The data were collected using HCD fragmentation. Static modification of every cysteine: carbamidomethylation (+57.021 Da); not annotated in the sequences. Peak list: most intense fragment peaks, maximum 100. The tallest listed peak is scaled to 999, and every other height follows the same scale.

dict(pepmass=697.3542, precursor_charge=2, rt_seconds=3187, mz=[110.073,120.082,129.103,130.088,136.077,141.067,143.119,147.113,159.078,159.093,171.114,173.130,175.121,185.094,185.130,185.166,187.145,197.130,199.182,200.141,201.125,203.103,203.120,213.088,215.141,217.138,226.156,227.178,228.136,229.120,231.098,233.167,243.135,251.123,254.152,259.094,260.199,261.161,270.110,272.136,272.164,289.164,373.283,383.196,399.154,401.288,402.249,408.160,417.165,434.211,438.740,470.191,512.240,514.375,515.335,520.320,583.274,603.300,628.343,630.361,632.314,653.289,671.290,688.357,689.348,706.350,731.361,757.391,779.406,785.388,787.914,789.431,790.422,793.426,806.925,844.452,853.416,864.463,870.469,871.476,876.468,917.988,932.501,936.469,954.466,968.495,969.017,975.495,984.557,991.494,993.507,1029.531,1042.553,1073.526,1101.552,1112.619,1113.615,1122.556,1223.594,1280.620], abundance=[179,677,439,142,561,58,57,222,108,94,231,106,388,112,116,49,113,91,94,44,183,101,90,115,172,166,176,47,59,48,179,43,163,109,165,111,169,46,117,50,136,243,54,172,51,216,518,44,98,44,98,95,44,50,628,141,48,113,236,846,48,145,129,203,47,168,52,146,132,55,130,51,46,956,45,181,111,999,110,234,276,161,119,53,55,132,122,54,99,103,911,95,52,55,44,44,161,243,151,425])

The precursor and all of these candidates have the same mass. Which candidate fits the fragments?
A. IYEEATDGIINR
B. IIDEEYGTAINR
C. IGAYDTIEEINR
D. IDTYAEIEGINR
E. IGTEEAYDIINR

E, that is, IGTEEAYDIINR.

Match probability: 99%
Matched peaks:
  175.121 y(1)
  289.164 y(2)
  402.249 y(3)
  515.335 y(4)
  630.361 y(5)
  793.426 y(6)
  864.463 y(7)
  993.507 y(8)
  1122.556 y(9)
  1223.594 y(10)
  1280.620 y(11)
  171.114 b(2)
  272.164 b(3)
  272.136 y(2)-NH3
  975.495 y(8)-H2O
  603.300 y(10)-H2O++
  254.152 b(3)-H2O
  383.196 b(4)-H2O
  512.240 b(5)-H2O
  583.274 b(6)-H2O
  143.119 a(2)
  688.357 precursor-H2O++
  141.067 int(GT-H2O)
  159.078 int(GT)
  199.182 int(II-CO)
  200.141 int(IN-CO)
  201.125 int(DI-CO)
  203.103 int(TE-CO)
  213.088 int(TE-H2O)
  227.178 int(II)
  228.136 int(IN)
  229.120 int(DI)
  231.098 int(TE)
  259.094 int(EE)
  417.165 int(GTEE)
  136.077 immonium Y